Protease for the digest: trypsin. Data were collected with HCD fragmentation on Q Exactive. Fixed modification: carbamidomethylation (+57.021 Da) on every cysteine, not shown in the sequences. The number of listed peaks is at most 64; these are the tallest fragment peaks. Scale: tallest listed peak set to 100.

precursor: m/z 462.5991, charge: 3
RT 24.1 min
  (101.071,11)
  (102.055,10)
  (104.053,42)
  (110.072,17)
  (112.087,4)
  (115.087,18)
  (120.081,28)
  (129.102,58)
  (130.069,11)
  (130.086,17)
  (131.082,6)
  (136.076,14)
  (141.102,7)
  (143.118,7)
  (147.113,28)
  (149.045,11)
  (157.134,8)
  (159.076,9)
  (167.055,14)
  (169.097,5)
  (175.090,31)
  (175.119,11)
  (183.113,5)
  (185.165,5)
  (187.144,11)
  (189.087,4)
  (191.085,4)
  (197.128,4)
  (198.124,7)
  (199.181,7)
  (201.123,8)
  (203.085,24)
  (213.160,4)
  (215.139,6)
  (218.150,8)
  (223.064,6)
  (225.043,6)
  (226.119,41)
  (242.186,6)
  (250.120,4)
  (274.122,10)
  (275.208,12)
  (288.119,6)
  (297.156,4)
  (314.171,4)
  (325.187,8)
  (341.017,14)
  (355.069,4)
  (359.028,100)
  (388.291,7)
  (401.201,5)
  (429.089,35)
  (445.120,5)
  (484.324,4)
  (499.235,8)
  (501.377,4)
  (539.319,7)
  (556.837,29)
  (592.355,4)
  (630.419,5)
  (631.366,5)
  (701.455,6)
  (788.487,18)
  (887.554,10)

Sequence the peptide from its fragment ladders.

The neutral mass calculated from the precursor m/z 462.5991 and charge 3+ is 1384.775 Da.

Reading from the C-terminal end, the y series starts at water plus a proton (19.018):
y1 147.113: +128.095 = K
y2 275.208: +128.095 = K
y3 388.291: +113.083 = L/I
y4 501.377: +113.086 = L/I
y5 630.419: +129.042 = E
y6 701.455: +71.036 = A
y7 788.487: +87.032 = S
y8 887.554: +99.067 = V
Delta (MH+ - last y): 498.23 = a gap, not read here

b ladder as read from the N-terminus, with a proton (1.007) as the base:
b2 203.085: +202.078 = a gap that could be A + M, or D + S, or T + T
b3 274.122: +71.037 = A
b5 499.235: +225.113 = a gap that could be P + Q

These steps get as far as [202.078]A[225.113]VSAELLKK, leaving the gaps open. Each L may be isoleucine.

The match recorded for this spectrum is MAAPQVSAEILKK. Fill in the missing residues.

MA accounts for the 202.078 gap (calc. 202.078).
PQ accounts for the 225.113 gap (calc. 225.111).
Whole peptide: calculated 1384.775 Da, measured 1384.775.

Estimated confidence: 99%
Matched peaks: y1 147.113; y2 275.208; y3 388.291; y4 501.377; y5 630.419; y6 701.455; y7 788.487; y8 887.554; y10(2+) 556.837; y11(2+) 592.355; b2 203.085; b3 274.122; b5 499.235; y1-H2O 129.102; y1-NH3 130.086; a2 175.090; SAE internal 288.119; APQ internal 297.156; AEI internal 314.171; PQV internal 325.187; SAEI internal 401.201; immonium Q 101.071; immonium E 102.055; immonium M 104.053